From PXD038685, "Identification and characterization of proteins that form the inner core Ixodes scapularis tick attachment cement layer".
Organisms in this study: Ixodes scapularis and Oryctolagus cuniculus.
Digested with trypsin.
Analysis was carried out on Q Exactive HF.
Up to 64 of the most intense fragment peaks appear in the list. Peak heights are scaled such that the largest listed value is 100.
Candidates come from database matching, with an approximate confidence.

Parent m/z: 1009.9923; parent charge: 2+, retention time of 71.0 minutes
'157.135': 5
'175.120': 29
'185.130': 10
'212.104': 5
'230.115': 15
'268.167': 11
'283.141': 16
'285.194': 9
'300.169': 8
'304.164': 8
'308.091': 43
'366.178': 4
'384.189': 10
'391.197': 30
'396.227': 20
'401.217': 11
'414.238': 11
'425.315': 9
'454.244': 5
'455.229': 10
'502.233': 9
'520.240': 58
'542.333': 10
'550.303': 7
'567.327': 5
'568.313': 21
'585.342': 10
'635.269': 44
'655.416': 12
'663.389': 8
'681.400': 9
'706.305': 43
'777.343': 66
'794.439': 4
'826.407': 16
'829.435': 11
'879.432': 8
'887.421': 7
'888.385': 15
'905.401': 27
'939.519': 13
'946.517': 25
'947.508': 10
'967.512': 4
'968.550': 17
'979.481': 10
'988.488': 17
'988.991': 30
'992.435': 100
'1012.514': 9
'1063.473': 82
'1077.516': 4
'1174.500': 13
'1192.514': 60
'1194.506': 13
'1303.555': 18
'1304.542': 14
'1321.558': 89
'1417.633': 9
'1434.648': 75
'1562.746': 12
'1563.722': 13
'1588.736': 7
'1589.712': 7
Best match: IATQK[Carbamyl]LEEASQAADESER
Conf.: 90%
Other contenders: none found
Mods: carbamylation on K5
Mass error: +7.3 ppm
Bond coverage: 15 of 17
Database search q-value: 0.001
Annotation: 157.14 is a2, 175.12 is y1, 185.13 is b2, 212.10 is internal TQ-H2O, 230.12 is internal TQ, 268.17 is b3-H2O, 285.19 is internal K[Carbamyl]L, 300.17 is internal QK[Carbamyl], 304.16 is y2, 391.20 is y3, 396.23 is b4-H2O, 401.22 is internal TQK[Carbamyl], 414.24 is b4, 502.23 is y4-H2O, 520.24 is y4, 567.33 is b5-H2O, 568.31 is b5-NH3, 585.34 is b5, 635.27 is y5, 681.40 is b6-NH3, 706.31 is y6, 777.34 is y7, 905.40 is y8, 992.44 is y9, 1063.47 is y10, 1174.50 is y11-H2O, 1192.51 is y11, 1303.56 is y12-H2O, 1304.54 is y12-NH3, 1321.56 is y12, 1434.65 is y13